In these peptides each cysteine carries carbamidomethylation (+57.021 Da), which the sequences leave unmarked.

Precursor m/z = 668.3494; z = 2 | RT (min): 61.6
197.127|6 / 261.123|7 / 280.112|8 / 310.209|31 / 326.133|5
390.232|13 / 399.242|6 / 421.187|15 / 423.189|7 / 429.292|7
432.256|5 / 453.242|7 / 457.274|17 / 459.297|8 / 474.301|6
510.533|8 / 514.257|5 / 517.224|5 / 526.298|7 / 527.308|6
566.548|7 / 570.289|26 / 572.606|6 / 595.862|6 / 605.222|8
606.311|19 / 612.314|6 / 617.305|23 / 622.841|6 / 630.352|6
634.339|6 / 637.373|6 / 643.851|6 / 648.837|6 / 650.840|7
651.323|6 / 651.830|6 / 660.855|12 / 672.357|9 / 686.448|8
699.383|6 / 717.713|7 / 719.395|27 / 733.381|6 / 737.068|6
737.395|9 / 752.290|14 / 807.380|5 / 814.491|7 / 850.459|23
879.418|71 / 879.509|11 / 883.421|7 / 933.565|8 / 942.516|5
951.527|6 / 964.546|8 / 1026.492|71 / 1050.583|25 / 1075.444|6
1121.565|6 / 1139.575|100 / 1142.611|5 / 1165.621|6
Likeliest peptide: [+26.0157]-AVLFCLSEDKK
Conf.: 90%
Not ruled out: -
PTMs: an acetaldehyde adduct on the N-terminus | Theoretical neutral mass: 1334.6904 Da | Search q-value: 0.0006 | From protein: Cofilin-1 (CFL1, P23528) | Organism: Homo sapiens | Measured neutral mass: 1334.684 Da
Fragment assignments:
197.127|6 [b2+] / 261.123|7 [n/a] / 280.112|8 [n/a] / 310.209|31 [b3+] / 326.133|5 [n/a]
390.232|13 [y3+] / 399.242|6 [n/a] / 421.187|15 [int(LFC)] / 423.189|7 [n/a] / 429.292|7 [n/a]
432.256|5 [n/a] / 453.242|7 [n/a] / 457.274|17 [b4+] / 459.297|8 [n/a] / 474.301|6 [n/a]
510.533|8 [n/a] / 514.257|5 [n/a] / 517.224|5 [n/a] / 526.298|7 [n/a] / 527.308|6 [n/a]
566.548|7 [n/a] / 570.289|26 [y9++] / 572.606|6 [n/a] / 595.862|6 [n/a] / 605.222|8 [n/a]
606.311|19 [y5+] / 612.314|6 [n/a] / 617.305|23 [b5+] / 622.841|6 [n/a] / 630.352|6 [n/a]
634.339|6 [n/a] / 637.373|6 [n/a] / 643.851|6 [n/a] / 648.837|6 [n/a] / 650.840|7 [n/a]
651.323|6 [n/a] / 651.830|6 [n/a] / 660.855|12 [n/a] / 672.357|9 [n/a] / 686.448|8 [n/a]
699.383|6 [n/a] / 717.713|7 [n/a] / 719.395|27 [y6+] / 733.381|6 [n/a] / 737.068|6 [n/a]
737.395|9 [n/a] / 752.290|14 [n/a] / 807.380|5 [n/a] / 814.491|7 [n/a] / 850.459|23 [n/a]
879.418|71 [y7+] / 879.509|11 [n/a] / 883.421|7 [n/a] / 933.565|8 [n/a] / 942.516|5 [n/a]
951.527|6 [n/a] / 964.546|8 [n/a] / 1026.492|71 [y8+] / 1050.583|25 [n/a] / 1075.444|6 [n/a]
1121.565|6 [y9-H2O+] / 1139.575|100 [y9+] / 1142.611|5 [n/a] / 1165.621|6 [n/a]

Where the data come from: Sample source (organism): Homo sapiens. Experimental condition: material: esophagogastric junction tissue. The protease here was trypsin. The mass spectrometer was autoflex.